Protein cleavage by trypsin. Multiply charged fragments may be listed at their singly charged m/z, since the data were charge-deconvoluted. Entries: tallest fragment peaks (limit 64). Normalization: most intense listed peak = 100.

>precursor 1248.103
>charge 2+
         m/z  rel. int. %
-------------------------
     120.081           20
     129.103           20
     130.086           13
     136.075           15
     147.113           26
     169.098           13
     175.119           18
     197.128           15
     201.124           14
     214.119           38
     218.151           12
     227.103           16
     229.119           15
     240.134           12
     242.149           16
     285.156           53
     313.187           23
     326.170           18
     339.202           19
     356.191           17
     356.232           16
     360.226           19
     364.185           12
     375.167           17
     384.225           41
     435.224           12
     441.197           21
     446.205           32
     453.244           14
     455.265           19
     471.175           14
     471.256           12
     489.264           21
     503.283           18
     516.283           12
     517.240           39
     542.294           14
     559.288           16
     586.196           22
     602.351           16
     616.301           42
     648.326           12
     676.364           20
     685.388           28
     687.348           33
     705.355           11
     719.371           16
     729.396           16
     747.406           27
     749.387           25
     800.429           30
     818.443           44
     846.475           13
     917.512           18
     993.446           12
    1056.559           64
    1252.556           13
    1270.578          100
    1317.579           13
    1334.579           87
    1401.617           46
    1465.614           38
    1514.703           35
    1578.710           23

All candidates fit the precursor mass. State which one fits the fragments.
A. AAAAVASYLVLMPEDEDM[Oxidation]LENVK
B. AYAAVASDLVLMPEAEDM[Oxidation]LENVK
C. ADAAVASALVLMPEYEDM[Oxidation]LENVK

A. b and y ions matched: 16 for A, 6 for B and 6 for C.

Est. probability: 99%
Peak labels: 129.103 [y1-H2O]; 130.086 [y1-NH3]; 136.075 [immonium Y]; 147.113 [y1]; 214.119 [b3]; 242.149 [internal AAV]; 285.156 [b4]; 313.187 [internal AAAV]; 356.232 [a5]; 360.226 [y3]; 364.185 [internal SYL]; 384.225 [b5]; 435.224 [internal ASYL]; 455.265 [b6]; 471.175 [internal PEDE]; 471.256 [y4-H2O]; 489.264 [y4]; 542.294 [b7]; 586.196 [internal PEDED]; 602.351 [y5]; 685.388 [y6-CH4SO]; 687.348 [b8-H2O]; 705.355 [b8]; 749.387 [y6]; 800.429 [b9-H2O]; 818.443 [b9]; 917.512 [b10]; 1270.578 [y11-CH4SO]; 1334.579 [y11]; 1401.617 [y12-CH4SO]; 1465.614 [y12]; 1514.703 [y13-CH4SO]; 1578.710 [y13]